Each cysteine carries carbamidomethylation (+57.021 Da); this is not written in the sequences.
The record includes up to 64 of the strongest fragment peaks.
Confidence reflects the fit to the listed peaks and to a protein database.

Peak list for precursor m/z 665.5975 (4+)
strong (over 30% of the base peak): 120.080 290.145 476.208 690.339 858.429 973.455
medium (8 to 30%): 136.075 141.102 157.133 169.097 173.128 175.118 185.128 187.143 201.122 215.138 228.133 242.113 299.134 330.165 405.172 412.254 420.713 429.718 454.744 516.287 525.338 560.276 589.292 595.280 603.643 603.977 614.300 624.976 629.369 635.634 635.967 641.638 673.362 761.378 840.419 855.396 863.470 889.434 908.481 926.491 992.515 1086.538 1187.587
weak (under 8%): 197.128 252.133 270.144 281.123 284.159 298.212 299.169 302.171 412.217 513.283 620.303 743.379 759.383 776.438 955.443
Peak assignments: 141.102 = int(PA-CO), 157.133 = a2, 169.097 = int(PA), 173.128 = int(TV-CO), 175.118 = y1, 185.128 = b2, 187.143 = int(IT-CO), 197.128 = int(IT-H2O), 201.122 = int(TV), 215.138 = int(IT), 228.133 = int(IN), 252.133 = int(PAT-H2O), 270.144 = int(PAT), 284.159 = int(TSI-H2O), 290.145 = y2, 298.212 = b3, 299.169 = int(AIN), 302.171 = int(TSI), 330.165 = int(TLD), 405.172 = y3, 412.254 = b4, 420.713 = y8-H2O++, 429.718 = y8++, 476.208 = y4, 525.338 = b5, 589.292 = y5, 690.339 = y6, 761.378 = y7, 840.419 = y8-H2O, 858.429 = y8, 926.491 = b10-H2O, 955.443 = y9-H2O, 973.455 = y9, 1086.538 = y10, 1187.587 = y11
Best match: IAINLGSSSTVGATSITLDPATIADDR
Probability correct: 0.99
Modifications: none | Theoretical neutral mass: 2658.3712 Da | Precursor error: -3.9 ppm | Explained intensity: 65% | Bond coverage: 15 of 26 | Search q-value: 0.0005 | From protein: Uncharacterized protein (NVIE_016740, A0A060HS03) | Residues: 404-430 | Observed mass: 2658.361 Da | Order taken from the database: I1-A2, G6-I16

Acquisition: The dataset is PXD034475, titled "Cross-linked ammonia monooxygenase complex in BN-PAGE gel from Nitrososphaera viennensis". The sample was obtained from Nitrososphaera viennensis EN76. Sample conditions: strain: EN76; material: membrane protein complex (ammonia monooxygenase band); treatment: DSSO cross-linking; medium: freshwater medium with ammonium chloride and pyruvate, continuous culture; extract: DDM membrane extract, BN-PAGE band 7. Cleaved with trypsin. Precursors were fragmented using HCD; instrument: Q Exactive HF.